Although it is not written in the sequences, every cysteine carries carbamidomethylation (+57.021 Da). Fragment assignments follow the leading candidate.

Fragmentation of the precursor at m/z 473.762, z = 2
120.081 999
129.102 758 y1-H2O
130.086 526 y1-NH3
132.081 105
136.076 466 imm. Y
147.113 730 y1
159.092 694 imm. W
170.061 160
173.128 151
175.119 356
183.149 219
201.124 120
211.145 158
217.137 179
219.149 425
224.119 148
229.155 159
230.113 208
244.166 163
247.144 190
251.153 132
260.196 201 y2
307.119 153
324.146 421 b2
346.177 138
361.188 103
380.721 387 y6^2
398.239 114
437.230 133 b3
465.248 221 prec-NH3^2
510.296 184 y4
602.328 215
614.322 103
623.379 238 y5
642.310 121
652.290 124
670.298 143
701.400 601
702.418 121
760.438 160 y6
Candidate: WHLSYIK
Posterior probability: 0.99
Mods: none
Elemental formula: C47H67N11O10
Intensity explained: 47%
Cleavages seen: 5 of 6
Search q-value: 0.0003
Protein: Chitin synthase (CHS3_3, A0ABP0B8C0)
Residues: 522-528
Residues whose order the peaks leave open: S4-Y5

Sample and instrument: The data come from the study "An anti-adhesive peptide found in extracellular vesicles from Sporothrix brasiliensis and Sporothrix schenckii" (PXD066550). The sample was prepared from Sporothrix sp. Peptides were generated by digestion with trypsin. How were the spectra acquired? On Orbitrap Exploris 480, using HCD.